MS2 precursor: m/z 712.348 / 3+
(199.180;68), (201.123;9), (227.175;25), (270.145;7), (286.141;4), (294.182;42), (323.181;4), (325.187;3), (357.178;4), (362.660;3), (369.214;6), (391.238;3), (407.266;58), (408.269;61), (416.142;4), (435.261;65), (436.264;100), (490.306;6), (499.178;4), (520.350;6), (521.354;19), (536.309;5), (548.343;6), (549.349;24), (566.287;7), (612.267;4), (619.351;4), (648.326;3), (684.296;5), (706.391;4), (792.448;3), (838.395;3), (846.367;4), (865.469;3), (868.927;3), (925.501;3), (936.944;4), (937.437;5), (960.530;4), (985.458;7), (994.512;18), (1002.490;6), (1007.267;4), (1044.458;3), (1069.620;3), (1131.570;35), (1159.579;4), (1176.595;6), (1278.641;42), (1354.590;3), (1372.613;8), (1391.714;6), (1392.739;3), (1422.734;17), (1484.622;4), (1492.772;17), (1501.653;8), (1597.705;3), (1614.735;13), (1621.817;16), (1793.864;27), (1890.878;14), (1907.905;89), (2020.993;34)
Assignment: GDLAM[+15.9949]VDQISENNLEVMLK 90%
Mods: oxidation on M5
Theoretical neutral mass: 2134.0286 Da
Matched intensity: 4%
Bonds covered: 7 of 18
Species: Saccharomyces cerevisiae
Order not shown by the fragments: G1-L3, M5-Q8, S10-L14, M17-K19
Assigned peaks: 286.141 (b3), 357.178 (b4), 391.238 (y3), 490.306 (y4), 619.351 (y5), 846.367 (b8), 1159.579 (y10-NH3), 1176.595 (y10)

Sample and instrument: Derived from Saccharomyces cerevisiae. Strep-Tactin affinity pull-down eluates reduced (TCEP), alkylated (IAA), S-trap tryptic digestion, OASIS desalting; nano-LC C18 (50 cm) 90 min gradient, data-dependent HCD on Orbitrap Fusion Lumos. Sample details: material: affinity pull-down eluate. Protease: trypsin. Measurements were performed with Orbitrap Fusion Lumos as the instrument. Charge deconvolution was applied to those fragments whose charge was readable.